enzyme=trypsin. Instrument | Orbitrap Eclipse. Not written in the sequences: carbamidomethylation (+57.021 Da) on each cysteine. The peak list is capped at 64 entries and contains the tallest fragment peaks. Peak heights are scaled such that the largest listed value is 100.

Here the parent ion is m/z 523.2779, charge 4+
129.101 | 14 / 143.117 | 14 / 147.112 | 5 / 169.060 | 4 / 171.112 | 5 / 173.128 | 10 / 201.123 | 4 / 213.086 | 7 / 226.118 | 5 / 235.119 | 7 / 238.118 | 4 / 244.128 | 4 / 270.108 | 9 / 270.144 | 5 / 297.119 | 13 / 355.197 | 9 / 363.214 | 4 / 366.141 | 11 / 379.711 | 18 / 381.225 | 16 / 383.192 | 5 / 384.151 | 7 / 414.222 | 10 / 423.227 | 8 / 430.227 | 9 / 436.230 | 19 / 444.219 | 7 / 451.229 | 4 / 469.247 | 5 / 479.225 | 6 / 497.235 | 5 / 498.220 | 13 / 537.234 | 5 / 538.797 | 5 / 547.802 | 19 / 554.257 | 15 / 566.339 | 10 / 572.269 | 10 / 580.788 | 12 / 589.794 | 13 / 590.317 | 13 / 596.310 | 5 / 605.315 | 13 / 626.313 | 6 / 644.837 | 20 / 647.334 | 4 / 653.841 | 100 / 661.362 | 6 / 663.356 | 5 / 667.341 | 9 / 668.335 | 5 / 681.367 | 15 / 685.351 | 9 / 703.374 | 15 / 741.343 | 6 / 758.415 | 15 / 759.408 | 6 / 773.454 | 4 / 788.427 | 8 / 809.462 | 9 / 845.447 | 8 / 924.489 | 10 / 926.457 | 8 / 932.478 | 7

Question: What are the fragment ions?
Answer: 147.112 is y1; 381.225 is y3; 566.339 is y5; 681.367 is y6; 809.462 is y7; 924.489 is y8; 547.802 is y10^2; 605.315 is y11^2; 653.841 is y12^2; 436.230 is y12^3; 703.374 is y13^2; 469.247 is y13^3; 788.427 is y15^2; 572.269 is b6; 685.351 is b7; 129.101 is y1-18; 363.214 is y3-18; 538.797 is y10-18^2; 596.310 is y11-18^2; 644.837 is y12-18^2; 169.060 is b2-18; 297.119 is b3-18; 384.151 is b4-18; 497.235 is b5-18; 498.220 is b5-17; 554.257 is b6-18; 667.341 is b7-18; 143.117 is int(IG-28); 171.112 is int(IG); 173.128 is int(SI-28); 201.123 is int(SI); 213.086 is int(PD); 235.119 is int(PH); 244.128 is int(DK); 270.108 is int(PDG); 383.192 is int(PDGI); 626.313 is int(PDGIDK)

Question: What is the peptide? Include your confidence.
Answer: EGQSIGIVPDGIDKN(deam)GKPHK (99%)

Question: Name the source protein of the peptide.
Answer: Ferredoxin--NADP reductase, leaf isozyme, chloroplastic (PETH, P10933, Pisum sativum), residues 118 to 137 (not unique: other genes encoding it, 1).

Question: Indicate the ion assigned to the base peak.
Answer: The peak at m/z 653.841 is y12^2: the last 12 residues (PDGIDKNGKPHK), charge 2+.